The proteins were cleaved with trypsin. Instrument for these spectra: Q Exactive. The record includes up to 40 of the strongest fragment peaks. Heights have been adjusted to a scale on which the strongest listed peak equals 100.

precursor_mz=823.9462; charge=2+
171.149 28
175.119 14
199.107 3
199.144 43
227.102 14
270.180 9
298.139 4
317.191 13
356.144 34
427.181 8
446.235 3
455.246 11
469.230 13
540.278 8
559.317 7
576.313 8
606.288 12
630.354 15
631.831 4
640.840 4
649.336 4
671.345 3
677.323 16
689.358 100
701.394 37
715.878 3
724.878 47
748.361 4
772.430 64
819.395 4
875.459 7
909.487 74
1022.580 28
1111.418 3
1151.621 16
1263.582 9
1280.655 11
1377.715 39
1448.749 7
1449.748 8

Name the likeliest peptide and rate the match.
VVAPEELHAAALEAAR (0.99)

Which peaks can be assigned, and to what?
175.119 is y1, 317.191 is y3, 446.235 is y4, 559.317 is y5, 630.354 is y6, 701.394 is y7, 772.430 is y8, 909.487 is y9, 455.246 is y9++, 1022.580 is y10, 1151.621 is y11, 576.313 is y11++, 1280.655 is y12, 640.840 is y12++, 1377.715 is y13, 689.358 is y13++, 1448.749 is y14, 724.878 is y14++, 199.144 is b2, 270.180 is b3, 875.459 is b8, 631.831 is y12-H2O++, 715.878 is y14-H2O++, 171.149 is a2, 199.107 is internal PE-CO, 227.102 is internal PE, 298.139 is internal APE, 356.144 is internal PEE, 427.181 is internal APEE, 469.230 is internal PEEL, 606.288 is internal PEELH, 677.323 is internal PEELHA, 1449.748 is y14 13C

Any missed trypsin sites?
The peptide contains none.